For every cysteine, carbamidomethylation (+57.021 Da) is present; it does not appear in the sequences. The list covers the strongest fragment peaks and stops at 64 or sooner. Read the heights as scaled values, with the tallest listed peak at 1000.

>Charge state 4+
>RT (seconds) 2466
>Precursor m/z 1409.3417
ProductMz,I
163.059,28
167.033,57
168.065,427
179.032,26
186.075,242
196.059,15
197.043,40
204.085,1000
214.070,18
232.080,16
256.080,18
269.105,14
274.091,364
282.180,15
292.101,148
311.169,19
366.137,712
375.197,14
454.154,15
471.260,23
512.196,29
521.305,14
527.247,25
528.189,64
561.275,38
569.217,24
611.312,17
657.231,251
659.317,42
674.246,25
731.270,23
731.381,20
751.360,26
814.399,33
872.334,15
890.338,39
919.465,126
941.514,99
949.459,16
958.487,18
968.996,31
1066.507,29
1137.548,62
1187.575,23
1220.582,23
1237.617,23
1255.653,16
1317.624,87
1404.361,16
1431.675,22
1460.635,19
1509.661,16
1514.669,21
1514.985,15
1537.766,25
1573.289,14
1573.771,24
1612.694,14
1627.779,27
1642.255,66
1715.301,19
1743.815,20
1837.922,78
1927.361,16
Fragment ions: none made
Possible peptides: unassigned
Observed mass: 5633.338 Da

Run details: Proteins digested either in solution (ISD) or by protein aggregation capture (PAC); optional plasma pretreatments coded SMSC and RPR; LC-MS/MS proteomics. The digestion used trypsin. Which fragmentation method? HCD.